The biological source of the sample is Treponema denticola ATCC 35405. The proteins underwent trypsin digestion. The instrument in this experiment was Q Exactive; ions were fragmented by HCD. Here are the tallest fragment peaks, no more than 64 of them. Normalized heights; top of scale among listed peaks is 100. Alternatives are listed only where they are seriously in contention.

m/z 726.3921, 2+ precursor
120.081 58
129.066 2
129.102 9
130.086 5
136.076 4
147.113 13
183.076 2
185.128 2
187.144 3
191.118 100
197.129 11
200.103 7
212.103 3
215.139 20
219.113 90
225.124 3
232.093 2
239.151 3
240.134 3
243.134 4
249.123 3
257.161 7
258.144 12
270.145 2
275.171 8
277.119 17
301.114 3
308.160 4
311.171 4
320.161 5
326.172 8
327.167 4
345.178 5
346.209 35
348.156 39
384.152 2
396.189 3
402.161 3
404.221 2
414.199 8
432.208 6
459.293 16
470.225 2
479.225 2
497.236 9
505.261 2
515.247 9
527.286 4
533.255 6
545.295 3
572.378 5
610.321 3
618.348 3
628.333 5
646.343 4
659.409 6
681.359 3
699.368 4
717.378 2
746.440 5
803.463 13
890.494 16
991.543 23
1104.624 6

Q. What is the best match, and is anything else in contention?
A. AFEITSGSSLIAQK [high]

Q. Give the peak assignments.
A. 120.08 immonium F | 129.10 y1-H2O | 130.09 y1-NH3 | 147.11 y1 | 185.13 int(IA) | 187.14 int(IT-CO) | 191.12 a2 | 197.13 int(IT-H2O) | 200.10 int(AQ) | 215.14 int(IT) | 219.11 b2 | 225.12 int(EI-H2O) | 232.09 int(SGS) | 243.13 int(EI) | 249.12 int(FE-CO) | 257.16 y2-H2O | 258.14 y2-NH3 | 275.17 y2 | 277.12 int(FE) | 320.16 a3 | 345.18 int(GSSL) | 346.21 y3 | 348.16 b3 | 459.29 y4 | 572.38 y5 | 659.41 y6 | 746.44 y7 | 803.46 y8 | 890.49 y9 | 991.54 y10 | 1104.62 y11

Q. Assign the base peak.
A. It is a2 at m/z 191.118: the first 2 residues (AF), charge 1+, minus CO.

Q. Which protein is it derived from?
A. TIGR00266 family protein (TDE_0845, Q73PF4), residues 84 to 97.

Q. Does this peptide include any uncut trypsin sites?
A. There are none.